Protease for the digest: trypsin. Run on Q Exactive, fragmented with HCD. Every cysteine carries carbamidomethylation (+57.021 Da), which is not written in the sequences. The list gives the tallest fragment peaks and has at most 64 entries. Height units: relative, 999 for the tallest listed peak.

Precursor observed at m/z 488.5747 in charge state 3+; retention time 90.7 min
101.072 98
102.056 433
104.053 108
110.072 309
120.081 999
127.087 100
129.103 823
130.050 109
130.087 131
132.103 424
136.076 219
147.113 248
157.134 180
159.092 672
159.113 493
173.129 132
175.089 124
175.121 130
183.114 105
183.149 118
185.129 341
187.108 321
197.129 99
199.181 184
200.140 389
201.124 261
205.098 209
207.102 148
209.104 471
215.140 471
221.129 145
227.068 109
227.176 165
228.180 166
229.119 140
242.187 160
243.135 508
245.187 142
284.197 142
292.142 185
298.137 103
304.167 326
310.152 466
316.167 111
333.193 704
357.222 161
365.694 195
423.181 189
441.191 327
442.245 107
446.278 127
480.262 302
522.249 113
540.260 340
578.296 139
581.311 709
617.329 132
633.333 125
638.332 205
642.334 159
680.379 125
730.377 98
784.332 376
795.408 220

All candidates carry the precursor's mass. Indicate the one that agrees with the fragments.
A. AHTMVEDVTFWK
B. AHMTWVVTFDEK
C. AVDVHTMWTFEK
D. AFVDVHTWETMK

A; AHTMVEDVTFWK. Compare the matched b and y ions: 11 for A, 3 for B, 2 for C and 1 for D.

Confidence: 99%
Peak labels:
120.081,imm F
129.103,y1-18
581.311,y4
333.193,y2
159.092,imm W
209.104,b2
310.152,b3
102.056,imm E
784.332,b7
540.260,b5
441.191,b4
110.072,imm H
480.262,y3
201.124,int VT
147.113,y1
795.408,y6
423.181,b4-18
292.142,b3-18
229.119,int VE
173.129,int VT-28
130.087,y1-17
680.379,y5
522.249,b5-18
316.167,y2-17
104.053,imm M
183.114,int VT-18